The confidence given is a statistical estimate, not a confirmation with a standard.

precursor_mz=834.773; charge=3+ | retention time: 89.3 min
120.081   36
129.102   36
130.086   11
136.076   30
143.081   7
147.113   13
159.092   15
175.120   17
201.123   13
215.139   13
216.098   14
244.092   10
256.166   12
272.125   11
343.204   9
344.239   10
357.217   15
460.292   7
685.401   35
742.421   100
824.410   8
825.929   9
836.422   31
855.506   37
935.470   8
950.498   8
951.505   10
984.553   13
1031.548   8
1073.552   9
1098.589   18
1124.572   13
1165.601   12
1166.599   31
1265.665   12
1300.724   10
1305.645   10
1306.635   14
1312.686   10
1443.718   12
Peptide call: AAITSW(+3.99)WEKIDVNEIGPQALTR
Reliability: 45%
Lower-ranked matches: AAITSWW(+3.99)EKIDVNEIGPQALTR, probability 45%
Precursor neutral mass: 2501.297 Da
Identified fragments (first sequence):
175.120 y1+
460.292 y4+
685.401 y6+
343.204 y6++
742.421 y7+
855.506 y8+
984.553 y9+
1098.589 y10+
1312.686 y12+
1073.552 y18++
143.081 b2+
256.166 b3+
357.217 b4+
1305.645 b11+
824.410 b14++
215.139 int. IT
216.098 int. NE-CO
244.092 int. NE
159.092 imm. W

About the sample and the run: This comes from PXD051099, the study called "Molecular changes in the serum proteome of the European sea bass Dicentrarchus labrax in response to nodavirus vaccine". Source organism: Dicentrarchus labrax. Conditions of this sample: material: blood serum. enzyme=trypsin. Instrument = Orbitrap Exploris 480.